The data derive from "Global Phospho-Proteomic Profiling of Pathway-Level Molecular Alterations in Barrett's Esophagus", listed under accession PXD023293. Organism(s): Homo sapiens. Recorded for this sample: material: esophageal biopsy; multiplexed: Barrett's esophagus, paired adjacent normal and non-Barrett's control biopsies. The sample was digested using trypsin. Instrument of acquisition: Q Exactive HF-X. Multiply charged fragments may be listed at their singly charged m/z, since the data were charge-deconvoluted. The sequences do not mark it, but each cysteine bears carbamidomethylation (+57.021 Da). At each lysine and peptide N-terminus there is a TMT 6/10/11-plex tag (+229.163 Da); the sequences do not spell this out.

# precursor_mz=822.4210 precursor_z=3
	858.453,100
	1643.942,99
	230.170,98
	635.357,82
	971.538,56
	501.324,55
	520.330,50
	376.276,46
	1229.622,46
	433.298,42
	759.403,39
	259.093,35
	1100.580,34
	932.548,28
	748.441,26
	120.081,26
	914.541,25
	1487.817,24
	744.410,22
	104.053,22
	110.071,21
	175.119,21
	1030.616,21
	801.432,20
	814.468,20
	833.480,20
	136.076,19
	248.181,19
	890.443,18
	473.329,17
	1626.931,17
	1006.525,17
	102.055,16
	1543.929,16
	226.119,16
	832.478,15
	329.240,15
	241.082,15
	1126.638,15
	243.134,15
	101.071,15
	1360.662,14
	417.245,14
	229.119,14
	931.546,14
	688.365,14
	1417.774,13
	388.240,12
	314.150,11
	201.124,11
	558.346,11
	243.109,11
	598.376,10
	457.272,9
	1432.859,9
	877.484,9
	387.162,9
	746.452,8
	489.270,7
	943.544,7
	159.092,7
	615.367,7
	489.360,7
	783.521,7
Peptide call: VAGTGEGGLEEMVEELN(deam)SGK
Match confidence: 98%
Modifications: deamidation on N17
Formula: C98[13C]8H175N23[15N]2O39S
Mass error: +0.1 ppm
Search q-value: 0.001
Taxon: Homo sapiens
Ion assignments: 376.276 y1, 433.298 y2, 520.330 y3, 635.357 y4, 748.441 y5, 877.484 y6, 1006.525 y7, 329.240 b1, 558.346 b4, 615.367 b5, 744.410 b6, 801.432 b7, 858.453 b8, 971.538 b9, 1100.580 b10, 1229.622 b11, 1360.662 b12, 943.544 a9, 102.055 Imm-E, 104.053 Imm-M, 230.170 cleaved tag